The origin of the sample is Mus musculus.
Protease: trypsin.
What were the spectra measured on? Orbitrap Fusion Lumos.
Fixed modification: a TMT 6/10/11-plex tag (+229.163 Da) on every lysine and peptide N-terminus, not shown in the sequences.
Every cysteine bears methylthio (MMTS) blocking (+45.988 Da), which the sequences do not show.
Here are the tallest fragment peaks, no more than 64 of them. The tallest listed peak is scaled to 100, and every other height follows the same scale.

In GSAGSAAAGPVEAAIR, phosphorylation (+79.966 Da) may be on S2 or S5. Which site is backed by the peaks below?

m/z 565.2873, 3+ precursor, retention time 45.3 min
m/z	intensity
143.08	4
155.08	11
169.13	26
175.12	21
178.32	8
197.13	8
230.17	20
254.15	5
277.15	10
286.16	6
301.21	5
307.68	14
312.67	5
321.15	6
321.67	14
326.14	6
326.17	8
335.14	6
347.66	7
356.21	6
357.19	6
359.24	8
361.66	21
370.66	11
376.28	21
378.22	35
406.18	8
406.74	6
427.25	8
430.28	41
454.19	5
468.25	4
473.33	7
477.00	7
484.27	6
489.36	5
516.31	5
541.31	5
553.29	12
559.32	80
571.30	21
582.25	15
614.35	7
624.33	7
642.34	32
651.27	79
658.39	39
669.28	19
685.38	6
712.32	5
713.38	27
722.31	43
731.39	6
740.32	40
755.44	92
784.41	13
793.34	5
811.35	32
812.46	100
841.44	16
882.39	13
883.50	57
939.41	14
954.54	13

Site assignment: S2 (GS[Phospho]AGSAAAGPVEAAIR). A modification at S2 accounts for b2 at 454.19 and b4 at 582.25, whereas one at S5 does not.

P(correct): 99%
Explained peaks: 175.12 y1; 359.24 y3; 430.28 y4; 559.32 y5; 658.39 y6; 755.44 y7; 378.22 y7 2+; 812.46 y8; 406.74 y8 2+; 883.50 y9; 954.54 y10; 454.19 b2; 582.25 b4; 669.28 b5; 740.32 b6; 811.35 b7; 882.39 b8; 939.41 b9; 541.31 y5-H2O; 356.21 b2-H3PO4; 427.25 b3-H3PO4; 484.27 b4-H3PO4; 571.30 b5-H3PO4; 651.27 b5-H2O; 642.34 b6-H3PO4; 722.31 b6-H2O; 713.38 b7-H3PO4; 793.34 b7-H2O; 784.41 b8-H3PO4; 841.44 b9-H3PO4; 712.32 a6; 143.08 internal-AA; 155.08 internal-GP; 169.13 internal-PV-CO; 197.13 internal-PV; 254.15 internal-GPV; 326.17 internal-PVE; 468.25 internal-PVEAA; 230.17 whole tag